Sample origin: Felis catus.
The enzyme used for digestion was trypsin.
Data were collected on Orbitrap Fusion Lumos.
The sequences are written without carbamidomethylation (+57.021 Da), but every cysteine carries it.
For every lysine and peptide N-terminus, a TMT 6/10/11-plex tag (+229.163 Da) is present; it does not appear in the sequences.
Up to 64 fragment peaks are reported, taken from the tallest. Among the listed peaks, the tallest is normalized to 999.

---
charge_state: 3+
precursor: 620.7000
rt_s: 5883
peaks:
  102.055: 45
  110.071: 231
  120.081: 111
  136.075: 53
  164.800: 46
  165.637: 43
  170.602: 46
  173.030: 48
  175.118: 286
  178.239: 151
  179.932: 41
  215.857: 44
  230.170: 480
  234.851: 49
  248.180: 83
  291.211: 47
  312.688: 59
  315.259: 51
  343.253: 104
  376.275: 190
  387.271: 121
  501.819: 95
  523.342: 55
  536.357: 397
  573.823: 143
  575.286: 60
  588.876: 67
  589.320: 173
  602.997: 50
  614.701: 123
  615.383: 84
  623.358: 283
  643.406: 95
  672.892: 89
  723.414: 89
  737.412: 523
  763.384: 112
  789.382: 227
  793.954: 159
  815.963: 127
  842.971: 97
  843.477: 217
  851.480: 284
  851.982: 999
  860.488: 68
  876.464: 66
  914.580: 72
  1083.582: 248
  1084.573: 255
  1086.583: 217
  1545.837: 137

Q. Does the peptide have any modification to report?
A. The answer is no.

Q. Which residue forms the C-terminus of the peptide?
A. Arginine, written R.

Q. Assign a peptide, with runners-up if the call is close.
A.
#1 SEEVDKVVEIVR - confident, 99%

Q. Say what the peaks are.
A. 102.06 (E immonium); 175.12 (y1); 230.17 (tag ion); 387.27 (y3); 536.36 (y7(2+)); 573.82 (b6(2+)); 575.29 (b3); 614.70 (parent-18(3+)); 615.38 (y5); 623.36 (b7(2+)); 643.41 (y9(2+)); 672.89 (b8(2+)); 737.41 (b9(2+)); 789.38 (b5); 793.95 (b10(2+))